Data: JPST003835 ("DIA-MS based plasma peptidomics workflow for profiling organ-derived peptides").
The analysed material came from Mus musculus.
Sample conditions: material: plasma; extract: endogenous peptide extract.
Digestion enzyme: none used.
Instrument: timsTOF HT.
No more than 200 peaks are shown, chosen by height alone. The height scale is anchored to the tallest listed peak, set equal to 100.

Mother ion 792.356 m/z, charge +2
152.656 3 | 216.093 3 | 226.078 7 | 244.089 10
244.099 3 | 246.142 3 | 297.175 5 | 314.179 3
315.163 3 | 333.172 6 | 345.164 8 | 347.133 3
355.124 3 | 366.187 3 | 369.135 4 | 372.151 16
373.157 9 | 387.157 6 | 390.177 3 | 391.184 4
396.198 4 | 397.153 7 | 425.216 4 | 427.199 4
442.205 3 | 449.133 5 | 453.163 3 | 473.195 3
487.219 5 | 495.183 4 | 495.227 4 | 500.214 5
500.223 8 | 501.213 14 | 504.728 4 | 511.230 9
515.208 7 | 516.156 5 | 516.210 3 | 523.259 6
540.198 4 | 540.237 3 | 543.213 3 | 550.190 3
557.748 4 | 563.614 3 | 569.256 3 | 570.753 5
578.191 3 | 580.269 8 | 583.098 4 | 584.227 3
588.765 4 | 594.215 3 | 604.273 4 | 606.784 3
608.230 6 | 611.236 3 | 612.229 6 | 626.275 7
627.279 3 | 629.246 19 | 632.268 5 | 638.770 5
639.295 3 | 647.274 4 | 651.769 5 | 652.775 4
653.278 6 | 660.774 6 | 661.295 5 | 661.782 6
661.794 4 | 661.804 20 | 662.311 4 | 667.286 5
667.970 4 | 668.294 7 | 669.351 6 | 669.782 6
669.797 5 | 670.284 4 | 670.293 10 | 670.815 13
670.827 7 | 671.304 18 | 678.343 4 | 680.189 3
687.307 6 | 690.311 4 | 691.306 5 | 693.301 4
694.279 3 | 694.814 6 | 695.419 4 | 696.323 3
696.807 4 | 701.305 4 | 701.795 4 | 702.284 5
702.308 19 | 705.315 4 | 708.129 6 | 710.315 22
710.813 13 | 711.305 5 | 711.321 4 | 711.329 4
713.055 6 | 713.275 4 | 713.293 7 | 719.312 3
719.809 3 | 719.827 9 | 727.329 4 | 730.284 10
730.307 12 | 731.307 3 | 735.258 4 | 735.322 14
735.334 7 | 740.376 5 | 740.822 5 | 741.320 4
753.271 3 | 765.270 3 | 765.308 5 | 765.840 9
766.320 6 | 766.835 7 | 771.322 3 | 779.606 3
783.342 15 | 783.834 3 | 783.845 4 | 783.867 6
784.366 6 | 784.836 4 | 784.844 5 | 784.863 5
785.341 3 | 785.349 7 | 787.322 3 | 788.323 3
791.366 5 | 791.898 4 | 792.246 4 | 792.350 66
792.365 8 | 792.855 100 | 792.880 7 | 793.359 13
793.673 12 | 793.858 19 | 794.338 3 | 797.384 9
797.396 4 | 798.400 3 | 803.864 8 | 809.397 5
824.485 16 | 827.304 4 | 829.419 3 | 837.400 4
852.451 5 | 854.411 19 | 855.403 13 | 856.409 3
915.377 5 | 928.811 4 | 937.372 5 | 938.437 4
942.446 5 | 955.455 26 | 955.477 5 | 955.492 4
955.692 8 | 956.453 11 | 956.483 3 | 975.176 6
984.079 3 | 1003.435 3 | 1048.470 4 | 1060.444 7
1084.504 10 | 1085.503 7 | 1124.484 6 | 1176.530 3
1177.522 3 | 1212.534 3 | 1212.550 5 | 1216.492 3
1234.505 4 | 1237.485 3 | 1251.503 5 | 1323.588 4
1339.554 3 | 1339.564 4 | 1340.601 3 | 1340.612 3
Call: NEQQETGGAHAQSVQ
Certainty: confident, 99%
Formula: C62H98N22O27; Calculated mass: 1582.6972 Da; Explained intensity: 44%; Bonds covered: 12 of 14; Protein: Insulin-like growth factor-binding protein 2 (Igfbp2, P47877); Protein positions: 291-305; Organism: Mus musculus
Matched peaks: 226.078 -> b2-H2O; 244.089 -> b2; 246.142 -> y2; 315.163 -> y3-H2O; 333.172 -> y3; 355.124 -> b3-NH3; 372.151 -> b3; 373.157 -> b3 isotope; 500.214 -> b4; 515.208 -> int EQQE; 516.210 -> int EQQE isotope; 606.784 -> y12++; 611.236 -> b5-H2O; 612.229 -> b5-NH3; 626.275 -> b12++; 629.246 -> b5; 660.774 -> b13-H2O++; 661.804 -> y13-H2O++; 662.311 -> y13-H2O++ isotope; 669.782 -> b13++; 670.284 -> b13++ isotope; 670.815 -> y13++; 702.308 -> a6; 710.315 -> b14-H2O++; 710.813 -> b14-H2O++ isotope; 711.321 -> b14-H2O++ 2nd isotope; 713.275 -> b6-NH3; 719.312 -> b14++; 719.809 -> b14++ isotope; 730.307 -> b6; 731.307 -> b6 isotope; 735.334 -> y14++; 740.376 -> y7; 783.342 -> precursor-H2O++; 783.834 -> precursor-NH3++; 783.845 -> precursor-H2O++ isotope; 787.322 -> b7; 788.323 -> b7 isotope; 792.350 -> precursor++; 792.855 -> precursor++ isotope; 793.359 -> precursor++ 2nd isotope; 793.858 -> precursor++ 3rd isotope; 797.384 -> y8; 827.304 -> b8-NH3; 837.400 -> y9-NH3; 854.411 -> y9; 915.377 -> b9; 938.437 -> y10-NH3; 955.455 -> y10; 1084.504 -> y11; 1085.503 -> y11 isotope; 1212.550 -> y12; 1234.505 -> b12-NH3; 1323.588 -> y13-NH3; 1340.612 -> y13